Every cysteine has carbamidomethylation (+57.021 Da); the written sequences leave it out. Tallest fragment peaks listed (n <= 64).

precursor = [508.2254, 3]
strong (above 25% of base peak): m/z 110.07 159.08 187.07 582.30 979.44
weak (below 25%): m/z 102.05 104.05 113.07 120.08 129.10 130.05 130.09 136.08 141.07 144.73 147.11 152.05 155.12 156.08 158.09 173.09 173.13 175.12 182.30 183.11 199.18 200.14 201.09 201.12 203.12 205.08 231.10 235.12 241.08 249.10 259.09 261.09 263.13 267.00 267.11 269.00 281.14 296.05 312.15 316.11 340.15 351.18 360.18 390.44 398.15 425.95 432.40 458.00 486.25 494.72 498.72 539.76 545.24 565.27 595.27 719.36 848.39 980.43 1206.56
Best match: DAEEVMEHPYFR, probability 99%
Modifications: none; Chemical formula: C67H95N17O22S; Share of listed intensity explained: 70%; Bonds covered: 8 of 11; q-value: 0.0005; Source protein: protein kinase C (DASC09_000780, A0AAV5QDD0); Location: 1077-1088
Fragment matches: 102.05 [immonium E], 104.05 [immonium M], 110.07 [immonium H], 120.08 [immonium F], 136.08 [immonium Y], 158.09 [y1-17], 159.08 [a2], 173.09 [internal-AE-28], 175.12 [y1], 187.07 [b2], 201.09 [internal-AE], 231.10 [internal-EE-28], 235.12 [internal-HP], 241.08 [internal-EE-18], 249.10 [internal-EH-18], 259.09 [internal-EE], 261.09 [internal-ME], 267.11 [internal-EH], 316.11 [b3], 360.18 [y5(2+)], 398.15 [internal-MEH], 539.76 [y8(2+)], 545.24 [internal-HPYF], 565.27 [y4-17], 582.30 [y4], 595.27 [y9-18(2+)], 719.36 [y5], 848.39 [y6], 979.44 [y7]

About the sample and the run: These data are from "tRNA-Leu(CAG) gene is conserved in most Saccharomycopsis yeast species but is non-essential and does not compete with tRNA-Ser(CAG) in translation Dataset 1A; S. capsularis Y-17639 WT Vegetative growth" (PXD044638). This one is from Saccharomycopsis capsularis. Sample details: strain: NRRL Y-17639; genotype: wild type; material: cells; medium: YPD agar; time: vegetative growth, 3 days. Proteolysis: trypsin. Acquisition instrument: Q Exactive. Fragment m/z values are singly charged equivalents where a charge could be assigned, and as recorded otherwise.